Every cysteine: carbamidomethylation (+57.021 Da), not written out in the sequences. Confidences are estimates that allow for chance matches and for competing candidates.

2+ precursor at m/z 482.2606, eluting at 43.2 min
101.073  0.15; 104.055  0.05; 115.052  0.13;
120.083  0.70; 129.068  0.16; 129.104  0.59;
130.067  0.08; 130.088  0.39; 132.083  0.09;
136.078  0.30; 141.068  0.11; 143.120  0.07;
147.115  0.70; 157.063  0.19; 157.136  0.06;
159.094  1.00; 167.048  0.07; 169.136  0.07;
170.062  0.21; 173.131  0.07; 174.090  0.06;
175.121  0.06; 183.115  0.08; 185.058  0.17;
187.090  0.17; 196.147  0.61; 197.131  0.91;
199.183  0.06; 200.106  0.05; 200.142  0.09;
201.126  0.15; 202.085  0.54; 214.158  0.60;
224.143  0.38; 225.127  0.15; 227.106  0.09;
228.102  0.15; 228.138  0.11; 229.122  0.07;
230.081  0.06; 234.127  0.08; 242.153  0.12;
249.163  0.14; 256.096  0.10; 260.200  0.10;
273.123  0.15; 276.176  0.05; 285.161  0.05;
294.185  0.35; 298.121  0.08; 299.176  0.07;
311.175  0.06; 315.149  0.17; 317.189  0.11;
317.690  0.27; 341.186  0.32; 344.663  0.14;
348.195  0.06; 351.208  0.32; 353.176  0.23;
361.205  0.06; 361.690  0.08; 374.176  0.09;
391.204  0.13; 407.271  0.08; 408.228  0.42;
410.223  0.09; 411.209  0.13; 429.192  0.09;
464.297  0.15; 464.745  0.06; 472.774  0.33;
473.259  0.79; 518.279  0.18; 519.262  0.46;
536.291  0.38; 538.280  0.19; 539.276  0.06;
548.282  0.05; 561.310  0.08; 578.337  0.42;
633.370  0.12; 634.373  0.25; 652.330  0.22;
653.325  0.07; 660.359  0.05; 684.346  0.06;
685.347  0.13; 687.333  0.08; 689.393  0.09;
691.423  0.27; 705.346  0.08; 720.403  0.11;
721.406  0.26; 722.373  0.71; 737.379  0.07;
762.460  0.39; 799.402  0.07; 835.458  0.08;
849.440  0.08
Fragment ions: 147.115: y1 | 294.185: y2 | 408.228: y3 | 536.291: y4 | 722.373: y5 | 361.690: y5(2+) | 835.458: y6 | 242.153: b2 | 129.104: y1-18 | 130.088: y1-17 | 276.176: y2-18 | 391.204: y3-17 | 518.279: y4-18 | 519.262: y4-17 | 705.346: y5-17 | 353.176: y5-17(2+) | 224.143: b2-18 | 225.127: b2-17 | 410.223: b3-18 | 411.209: b3-17 | 538.280: b4-18 | 652.330: b5-18 | 799.402: b6-18 | 101.073: a1 | 214.158: a2 | 473.259: parent-18(2+) | 315.149: int. WQ | 429.192: int. WQN | 120.083: immonium F | 159.094: immonium W
ID: QLWQNFK
Estimated confidence: 99%
Could also be: none found
Calculated mass: 962.4974 Da | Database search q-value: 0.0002 | Residues whose order the peaks leave open: none

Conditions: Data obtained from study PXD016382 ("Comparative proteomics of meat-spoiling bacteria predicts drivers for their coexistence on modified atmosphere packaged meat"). For digestion, trypsin was used. Setup: Q Exactive HF-X, HCD.